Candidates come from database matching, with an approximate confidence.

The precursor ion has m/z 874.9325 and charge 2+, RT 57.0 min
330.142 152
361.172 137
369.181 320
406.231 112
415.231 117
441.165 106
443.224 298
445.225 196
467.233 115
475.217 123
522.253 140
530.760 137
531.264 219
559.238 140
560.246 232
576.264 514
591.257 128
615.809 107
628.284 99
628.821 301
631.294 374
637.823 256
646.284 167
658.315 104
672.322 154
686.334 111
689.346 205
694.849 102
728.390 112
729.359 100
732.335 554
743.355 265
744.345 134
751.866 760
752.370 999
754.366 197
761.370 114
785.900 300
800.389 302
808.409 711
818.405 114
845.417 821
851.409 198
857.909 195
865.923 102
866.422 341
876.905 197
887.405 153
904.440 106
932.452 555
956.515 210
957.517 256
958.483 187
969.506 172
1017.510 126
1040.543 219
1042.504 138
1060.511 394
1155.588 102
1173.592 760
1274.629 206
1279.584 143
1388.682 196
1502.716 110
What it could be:
1) KAC[+71.0371]ADATLSQITNNID 99%
Mods: propionamide on C3
Formula: C71H121N21O28S
Calculated mass: 1747.8411 Da
Mass error: +5.4 ppm
Explained intensity: 72%
Cleavages seen: 12 of 15
Source protein: Guanine nucleotide-binding protein G(I)/G(S)/G(T) subunit beta-1 (GNB1, P62873)
Protein positions: 23-38
Protein's organism: Homo sapiens
Termini: one end was not made by the enzyme
Order not fixed by the main ion series: K1-A4
Ion assignments:
330.142 152 internal TNN
361.172 137 y_3
369.181 320 none
406.231 112 none
415.231 117 none
441.165 106 none
443.224 298 internal ITNN
445.225 196 b_4
467.233 115 none
475.217 123 y_4
522.253 140 b_10-NH3^2
530.760 137 b_10^2
531.264 219 none
559.238 140 y_5-NH3
560.246 232 b_5
576.264 514 y_5
591.257 128 none
615.809 107 none
628.284 99 none
628.821 301 b_12-H2O^2
631.294 374 b_6
637.823 256 b_12^2
646.284 167 none
658.315 104 none
672.322 154 y_6-NH3
686.334 111 b_13-NH3^2
689.346 205 y_6
694.849 102 b_13^2
728.390 112 none
729.359 100 none
732.335 554 b_7
743.355 265 b_14-NH3^2
744.345 134 none
751.866 760 b_14^2
752.370 999 b_14^2 iso1
754.366 197 none
761.370 114 none
785.900 300 none
800.389 302 y_7-NH3
808.409 711 b_15^2
818.405 114 none
845.417 821 b_8
851.409 198 none
857.909 195 none
865.923 102 precursor-H2O^2
866.422 341 precursor-NH3^2
876.905 197 none
887.405 153 y_8-NH3
904.440 106 y_8
932.452 555 b_9
956.515 210 none
957.517 256 none
958.483 187 none
969.506 172 none
1017.510 126 y_9
1040.543 219 none
1042.504 138 b_10-H2O
1060.511 394 b_10
1155.588 102 b_11-H2O
1173.592 760 b_11
1274.629 206 b_12
1279.584 143 none
1388.682 196 b_13
1502.716 110 b_14

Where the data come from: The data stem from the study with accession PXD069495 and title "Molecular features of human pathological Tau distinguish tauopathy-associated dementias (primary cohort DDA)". The material is from Homo sapiens. Experimental condition: material: cerebral cortex; clinical group: chronic traumatic encephalopathy; extract: sarkosyl-insoluble fraction. Proteins were digested with trypsin. The peptides were measured on timsTOF Pro.